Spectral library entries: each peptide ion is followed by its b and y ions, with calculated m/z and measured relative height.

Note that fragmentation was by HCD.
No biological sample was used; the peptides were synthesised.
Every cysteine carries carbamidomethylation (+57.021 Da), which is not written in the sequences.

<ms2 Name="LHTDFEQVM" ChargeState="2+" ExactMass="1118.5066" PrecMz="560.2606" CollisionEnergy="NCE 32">
<mz_array>150.058 249.127 251.150 352.198 372.172 436.201 467.225 614.293 743.336 871.394 970.463</mz_array>
<intensity_array>74 32 26 11 19 4 19 52 73 100 16</intensity_array>
<ann>"y1+" "y2+" "b2+" "b3+" "b6++" "b7++" "b4+" "b5+" "b6+" "b7+" "b8+"</ann>
</ms2>

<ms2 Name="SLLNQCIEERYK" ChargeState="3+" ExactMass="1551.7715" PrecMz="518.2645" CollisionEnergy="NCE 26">
<mz_array>201.123 314.207 466.277 499.242 563.271 595.320 620.293 676.835 724.362 733.377 837.446 997.477</mz_array>
<intensity_array>15 1 1 2 6 2 33 100 4 2 2 3</intensity_array>
<ann>"b2+" "b3+" "y3+" "y7++" "y8++" "y4+" "y9++" "y10++" "y5+" "y11++" "y6+" "y7+"</ann>
</ms2>

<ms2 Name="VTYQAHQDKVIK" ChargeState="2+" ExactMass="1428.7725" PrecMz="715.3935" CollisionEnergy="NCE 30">
<mz_array>147.113 201.123 260.197 359.265 487.360 492.245 533.804 536.265 563.282 585.799 602.387 615.336 642.341 665.859 700.341 730.446 828.400 867.505 938.542 943.427 1066.600 1071.522 1170.590 1229.664 1283.674</mz_array>
<intensity_array>41 25 64 20 28 7 13 24 6 69 7 100 47 56 21 27 5 62 58 30 20 27 28 24 29</intensity_array>
<ann>"y1+" "b2+" "y2+" "y3+" "y4+" "b4+" "y9++" "b9++" "b5+" "b10++" "y5+" "y10++" "b11++" "y11++" "b6+" "y6+" "b7+" "y7+" "y8+" "b8+" "y9+" "b9+" "b10+" "y10+" "b11+"</ann>
</ms2>

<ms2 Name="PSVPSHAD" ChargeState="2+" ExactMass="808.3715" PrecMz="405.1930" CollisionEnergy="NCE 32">
<mz_array>134.045 185.092 205.082 284.160 303.156 338.674 342.141 429.173 468.245 526.226 625.294 712.326</mz_array>
<intensity_array>4 50 4 10 16 2 43 16 6 100 14 17</intensity_array>
<ann>"y1+" "b2+" "y2+" "b3+" "b6++" "b7++" "y3+" "y4+" "b5+" "y5+" "y6+" "y7+"</ann>
</ms2>

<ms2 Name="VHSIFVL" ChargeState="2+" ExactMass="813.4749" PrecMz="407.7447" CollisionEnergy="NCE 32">
<mz_array>132.102 231.170 237.135 324.167 437.251 584.319 683.388</mz_array>
<intensity_array>100 11 63 50 36 58 9</intensity_array>
<ann>"y1+" "y2+" "b2+" "b3+" "b4+" "b5+" "b6+"</ann>
</ms2>

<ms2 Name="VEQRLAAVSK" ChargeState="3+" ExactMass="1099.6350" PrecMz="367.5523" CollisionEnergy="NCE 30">
<mz_array>147.113 229.118 234.145 257.143 333.213 372.740 404.250 436.769 475.287 501.291 513.278 588.372 626.362 697.399 768.436</mz_array>
<intensity_array>44 14 100 3 12 4 13 69 8 90 6 4 1 3 56</intensity_array>
<ann>"y1+" "b2+" "y2+" "b4++" "y3+" "y7++" "y4+" "y8++" "y5+" "y9++" "b4+" "y6+" "b5+" "b6+" "b7+"</ann>
</ms2>

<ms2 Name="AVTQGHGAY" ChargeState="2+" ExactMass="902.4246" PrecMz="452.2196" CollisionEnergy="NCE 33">
<mz_array>171.113 182.081 253.118 272.160 310.140 367.167 447.199 504.220 632.279 651.321 722.358 733.326 832.395</mz_array>
<intensity_array>60 43 5 4 3 9 33 62 14 8 4 100 6</intensity_array>
<ann>"b2+" "y1+" "y2+" "b3+" "y3+" "y7++" "y4+" "y5+" "y6+" "b7+" "b8+" "y7+" "y8+"</ann>
</ms2>

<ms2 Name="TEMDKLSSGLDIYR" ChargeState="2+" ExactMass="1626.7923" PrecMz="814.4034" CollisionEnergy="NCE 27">
<mz_array>175.119 231.098 451.266 477.165 576.325 605.260 633.838 699.358 718.344 736.399 823.431 910.463 1023.547 1151.642 1177.541 1266.669 1397.709</mz_array>
<intensity_array>8 38 23 23 23 15 15 54 38 15 31 100 69 15 8 15 8</intensity_array>
<ann>"y1+" "b2+" "y3+" "b4+" "y10++" "b5+" "y11++" "y12++" "b6+" "y6+" "y7+" "y8+" "y9+" "y10+" "b11+" "y11+" "y12+"</ann>
</ms2>

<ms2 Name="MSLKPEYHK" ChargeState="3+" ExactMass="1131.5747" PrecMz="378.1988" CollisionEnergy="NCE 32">
<mz_array>147.113 219.080 224.121 284.172 337.169 401.216 447.235 501.274 576.278 673.330 801.425</mz_array>
<intensity_array>12 4 1 30 7 13 26 7 7 100 13</intensity_array>
<ann>"y1+" "b2+" "y3++" "y2+" "y5++" "y6++" "y3+" "y8++" "y4+" "y5+" "y6+"</ann>
</ms2>

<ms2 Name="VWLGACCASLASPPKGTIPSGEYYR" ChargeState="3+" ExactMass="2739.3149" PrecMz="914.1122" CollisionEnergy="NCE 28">
<mz_array>175.119 286.155 399.239 436.201 456.261 501.246 527.298 635.825 684.351 687.310 732.878 774.342 776.394 811.912 868.454 871.394 911.970 947.489 984.479 1005.428 1027.504 1085.526 1107.520 1142.548 1143.038 1171.549 1228.091 1270.643 1321.130 1367.695 1464.748 1551.780 1622.817 1822.933</mz_array>
<intensity_array>6 100 7 4 4 5 5 1 4 3 48 3 7 6 6 48 11 11 4 2 19 3 35 15 19 79 54 3 2 9 45 14 8 2</intensity_array>
<ann>"y1+" "b2+" "b3+" "y7++" "b4+" "y3+" "b5+" "y11++" "y12++" "y5+" "y13++" "y6+" "y14++" "y15++" "y16++" "y7+" "y17++" "y18++" "y8+" "b9+" "y19++" "y9+" "y20++" "y10+" "y21++" "y22++" "y23++" "y11+" "y24++" "y12+" "y13+" "y14+" "y15+" "y17+"</ann>
</ms2>

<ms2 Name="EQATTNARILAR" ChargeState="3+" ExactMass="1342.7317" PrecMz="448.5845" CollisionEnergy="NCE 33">
<mz_array>175.119 246.156 258.108 314.716 350.235 359.240 407.256 457.780 472.324 508.304 543.823 607.852</mz_array>
<intensity_array>8 2 2 1 6 3 14 40 4 52 100 3</intensity_array>
<ann>"y1+" "y2+" "b2+" "y5++" "y6++" "y3+" "y7++" "y8++" "y4+" "y9++" "y10++" "y11++"</ann>
</ms2>

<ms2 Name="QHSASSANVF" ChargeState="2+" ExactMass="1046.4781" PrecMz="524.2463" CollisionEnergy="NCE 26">
<mz_array>166.086 265.155 266.125 335.151 392.173 424.194 441.707 511.226 598.258 669.295 783.338 882.406</mz_array>
<intensity_array>28 13 2 4 41 5 15 4 6 17 100 20</intensity_array>
<ann>"y1+" "y2+" "b2+" "b7++" "b8++" "b4+" "b9++" "b5+" "b6+" "b7+" "b8+" "b9+"</ann>
</ms2>

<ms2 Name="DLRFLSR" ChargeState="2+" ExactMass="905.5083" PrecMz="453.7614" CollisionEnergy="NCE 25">
<mz_array>175.119 229.118 262.151 339.706 385.219 396.248 522.303 645.372 732.404</mz_array>
<intensity_array>4 1 1 2 1 100 4 2 4</intensity_array>
<ann>"y1+" "b2+" "y2+" "y5++" "b3+" "y6++" "y4+" "b5+" "b6+"</ann>
</ms2>